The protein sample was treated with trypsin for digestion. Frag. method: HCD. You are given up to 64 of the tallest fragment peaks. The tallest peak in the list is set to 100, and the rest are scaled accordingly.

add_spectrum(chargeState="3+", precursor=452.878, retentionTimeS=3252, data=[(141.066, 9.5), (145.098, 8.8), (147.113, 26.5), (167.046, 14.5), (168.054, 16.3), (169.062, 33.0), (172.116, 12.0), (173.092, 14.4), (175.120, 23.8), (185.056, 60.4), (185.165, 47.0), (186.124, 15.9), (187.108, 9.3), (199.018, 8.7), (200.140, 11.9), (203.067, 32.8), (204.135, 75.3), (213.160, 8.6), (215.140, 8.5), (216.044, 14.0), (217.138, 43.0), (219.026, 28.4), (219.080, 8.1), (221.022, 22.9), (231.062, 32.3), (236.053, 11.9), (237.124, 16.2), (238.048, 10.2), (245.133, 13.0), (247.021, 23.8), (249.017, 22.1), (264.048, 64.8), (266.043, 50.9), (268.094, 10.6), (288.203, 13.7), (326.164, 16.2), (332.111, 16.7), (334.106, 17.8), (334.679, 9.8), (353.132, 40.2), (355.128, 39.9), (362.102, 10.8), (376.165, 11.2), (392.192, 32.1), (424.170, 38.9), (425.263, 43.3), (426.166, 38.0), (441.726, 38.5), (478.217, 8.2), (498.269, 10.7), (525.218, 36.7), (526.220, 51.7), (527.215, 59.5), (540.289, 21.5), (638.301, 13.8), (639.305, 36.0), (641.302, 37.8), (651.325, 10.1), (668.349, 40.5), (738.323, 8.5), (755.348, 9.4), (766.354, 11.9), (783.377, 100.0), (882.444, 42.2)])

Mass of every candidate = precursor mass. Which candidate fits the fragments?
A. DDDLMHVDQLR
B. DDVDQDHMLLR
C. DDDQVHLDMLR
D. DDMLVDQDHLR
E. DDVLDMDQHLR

Choose D, DDMLVDQDHLR. The b and y ions that match come to 3 for A, 3 for B, 3 for C, 13 for D and 6 for E.

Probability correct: 0.99
Interpreted peaks: y1 at 175.120, a2 at 203.067, b2 at 231.062, y2 at 288.203, y5-NH3++ at 326.164, a3 at 334.106, y5++ at 334.679, b3 at 362.102, y6++ at 392.192, y3 at 425.263, y7++ at 441.726, y8++ at 498.269, y4 at 540.289, y5-NH3 at 651.325, y5 at 668.349, y6-NH3 at 766.354, y6 at 783.377, y7 at 882.444